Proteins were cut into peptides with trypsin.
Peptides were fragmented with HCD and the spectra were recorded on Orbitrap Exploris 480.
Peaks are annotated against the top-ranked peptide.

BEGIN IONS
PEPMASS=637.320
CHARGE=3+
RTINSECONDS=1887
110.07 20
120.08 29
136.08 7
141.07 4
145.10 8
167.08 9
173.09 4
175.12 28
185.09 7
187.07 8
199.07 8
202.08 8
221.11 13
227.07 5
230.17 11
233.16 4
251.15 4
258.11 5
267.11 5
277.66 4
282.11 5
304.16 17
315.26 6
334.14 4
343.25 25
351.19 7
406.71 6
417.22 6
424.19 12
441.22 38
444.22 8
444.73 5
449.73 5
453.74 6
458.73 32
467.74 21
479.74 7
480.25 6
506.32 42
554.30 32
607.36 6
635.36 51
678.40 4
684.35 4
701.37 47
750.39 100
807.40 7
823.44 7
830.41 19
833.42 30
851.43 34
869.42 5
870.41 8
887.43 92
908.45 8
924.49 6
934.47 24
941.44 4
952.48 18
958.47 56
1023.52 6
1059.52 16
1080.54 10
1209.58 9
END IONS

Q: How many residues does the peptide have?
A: Residue count: 14.

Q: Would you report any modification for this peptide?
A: Yes, specifically a TMT 6/10/11-plex tag on the N-terminus.

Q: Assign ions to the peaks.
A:
175.12  y(1)
304.16  y(2)
441.22  y(3)
221.11  y(3)^2
554.30  y(4)
277.66  y(4)^2
701.37  y(5)
351.19  y(5)^2
830.41  y(6)
887.43  y(7)
444.22  y(7)^2
958.47  y(8)
479.74  y(8)^2
1059.52  y(9)
343.25  b(1)
506.32  b(2)
635.36  b(3)
750.39  b(4)
851.43  b(5)
952.48  b(6)
1023.52  b(7)
1080.54  b(8)
1209.58  b(9)
424.19  y(3)-NH3
684.35  y(5)-NH3
406.71  y(6)-H2O^2
869.42  y(7)-H2O
870.41  y(7)-NH3
941.44  y(8)-NH3
833.42  b(5)-H2O
934.47  b(6)-H2O
315.26  a(1)
607.36  a(3)
823.44  a(5)
924.49  a(6)
145.10  internal TA-CO
173.09  internal TA
187.07  internal GE
251.15  internal LH
258.11  internal AGE
267.11  internal HE
334.14  internal GEF
110.07  Imm-H
120.08  Imm-F
136.08  Imm-Y
230.17  intact tag

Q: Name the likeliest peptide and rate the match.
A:
1. (tmt)-LYEDTTAGEFLHER, 0.99

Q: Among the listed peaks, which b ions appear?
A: b1, b2, b3, b4, b5, b6, b7, b8 and b9.

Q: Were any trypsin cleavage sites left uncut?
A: Missed cleavages: none.